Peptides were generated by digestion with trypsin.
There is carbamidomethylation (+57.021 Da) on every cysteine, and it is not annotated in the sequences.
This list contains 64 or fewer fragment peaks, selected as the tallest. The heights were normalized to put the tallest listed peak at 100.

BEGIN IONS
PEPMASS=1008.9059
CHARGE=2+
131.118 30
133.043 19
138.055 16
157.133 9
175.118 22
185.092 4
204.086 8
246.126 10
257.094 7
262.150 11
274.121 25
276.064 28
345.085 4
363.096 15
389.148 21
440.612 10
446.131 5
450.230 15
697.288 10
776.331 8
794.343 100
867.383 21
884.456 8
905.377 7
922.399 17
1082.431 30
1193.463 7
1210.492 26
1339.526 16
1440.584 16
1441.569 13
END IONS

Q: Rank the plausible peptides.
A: {"LCDSTTEQCQPSCSTSR": "99%"}

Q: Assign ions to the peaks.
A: 175.118 -> y1, 262.150 -> y2, 450.230 -> y4, 697.288 -> y6, 794.343 -> y7, 922.399 -> y8, 1082.431 -> y9, 1210.492 -> y10, 1339.526 -> y11, 1440.584 -> y12, 274.121 -> b2, 389.148 -> b3, 776.331 -> y7-H2O, 905.377 -> y8-NH3, 1193.463 -> y10-NH3, 246.126 -> a2, 185.092 -> int. PS, 276.064 -> int. CD, 345.085 -> int. CDS-H2O, 363.096 -> int. CDS, 133.043 -> imm. C(cam)

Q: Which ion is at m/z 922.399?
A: The peak at m/z 922.399 belongs to y8, i.e. the last 8 residues (QPSCSTSR), charge 1+.